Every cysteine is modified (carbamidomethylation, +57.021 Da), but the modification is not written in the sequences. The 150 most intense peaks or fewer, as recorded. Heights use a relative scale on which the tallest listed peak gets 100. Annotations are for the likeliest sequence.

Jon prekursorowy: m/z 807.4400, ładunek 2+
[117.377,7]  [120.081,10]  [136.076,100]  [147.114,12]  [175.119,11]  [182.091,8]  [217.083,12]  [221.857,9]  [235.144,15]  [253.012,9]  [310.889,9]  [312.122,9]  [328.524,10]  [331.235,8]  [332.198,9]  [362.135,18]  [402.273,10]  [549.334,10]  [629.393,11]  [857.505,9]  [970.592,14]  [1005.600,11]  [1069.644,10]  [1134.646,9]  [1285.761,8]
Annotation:
- y1, 175.119
- y5, 629.393
- y7, 857.505
- y8, 970.592
- y9, 1069.644
- y11, 1285.761
- b2-H2O, 182.091
- b3-NH3, 312.122
Top candidate: QAEESVLIDILEVR, probability 90%
Calculated mass: 1612.8672 Da; Error: -1.1 ppm; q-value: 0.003; Species: Homo sapiens; Observed mass: 1612.865 Da
Probably mixed in: ESYVETELIFALAK (2+, m/z 806.93): y1 147.114, b2 217.083, y3 331.235, y4 402.273, y5 549.334, y9 1005.600

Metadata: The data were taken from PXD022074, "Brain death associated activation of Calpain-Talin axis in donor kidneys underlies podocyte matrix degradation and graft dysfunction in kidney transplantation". In terms of species, the sample is from Homo sapiens. Conditions of this sample: run type: fraction series; material: kidney cortex biopsy, pooled; fraction: gel slice 06. Digestion enzyme: trypsin. Data were collected on Q Exactive HF.